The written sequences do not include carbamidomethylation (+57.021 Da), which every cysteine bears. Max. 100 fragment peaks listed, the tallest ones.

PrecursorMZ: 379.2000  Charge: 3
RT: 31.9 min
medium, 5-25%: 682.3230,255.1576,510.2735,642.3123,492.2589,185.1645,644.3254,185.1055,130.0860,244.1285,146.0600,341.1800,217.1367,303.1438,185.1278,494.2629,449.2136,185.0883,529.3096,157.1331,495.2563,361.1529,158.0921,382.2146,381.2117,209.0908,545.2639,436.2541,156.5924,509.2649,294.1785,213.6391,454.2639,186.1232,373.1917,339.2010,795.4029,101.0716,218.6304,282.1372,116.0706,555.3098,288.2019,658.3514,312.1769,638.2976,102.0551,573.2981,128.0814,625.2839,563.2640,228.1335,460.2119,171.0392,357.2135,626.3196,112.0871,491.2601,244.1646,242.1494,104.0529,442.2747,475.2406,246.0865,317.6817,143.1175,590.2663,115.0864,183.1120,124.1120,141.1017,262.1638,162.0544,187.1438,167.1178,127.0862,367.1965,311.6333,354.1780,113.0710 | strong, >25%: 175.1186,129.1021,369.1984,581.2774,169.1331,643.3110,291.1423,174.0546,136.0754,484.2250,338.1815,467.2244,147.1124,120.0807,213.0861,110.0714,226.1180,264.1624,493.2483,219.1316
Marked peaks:
175.1186 y(1) +R
312.1769 y(2) +H
156.5924 y(2)^2
369.1984 y(3) +G
185.1055 y(3)^2
484.2250 y(4) +D
581.2774 y(5) +P
291.1423 y(5)^2
682.3230 y(6) +T
795.4029 y(7) +I
213.0861 b(2) +PD
341.1800 b(3) +K
454.2639 b(4) +I
555.3098 b(5) +T
158.0921 y(1)-NH3
563.2640 y(5)-H2O
282.1372 y(5)-H2O^2
436.2541 b(4)-H2O
218.6304 b(4)-H2O^2
317.6817 b(6)-H2O^2
373.1917 p-H2O^3
357.2135 int. DKI
110.0714 immonium H
112.0871 immonium R-NH3
Interpretation: PDKITPDGHR 99%
PTMs: none
Calculated monoisotopic mass: 1134.5782 Da
Mass error: +0.0 ppm
Backbone bonds with an ion: 8 of 9
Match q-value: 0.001
Peptide ends: one end was not made by the enzyme
Stretches of unproven order: P1-D2

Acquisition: Sample from Marchantia polymorpha. The study compares Marchantia polymorpha knock-down mutants of the FERONIA homolog (Mpfer-1) and the MARIS homolog (Mpmri-1) with wild-type Tak-1 and Tak-2 by transcriptomics and proteomics. It asks how these cell wall integrity components regulate defense and abscisic acid responses. Sample conditions: run type: fraction series; material: thallus with rhizoids; pooled conditions: Tak-1, Tak-2, Mpfer-1, Mpmri-1; extract: strong cation exchange fractionation; fraction: SCX fraction 8. Digestion was done with trypsin. Instrument = Q Exactive Plus; fragmentation = HCD.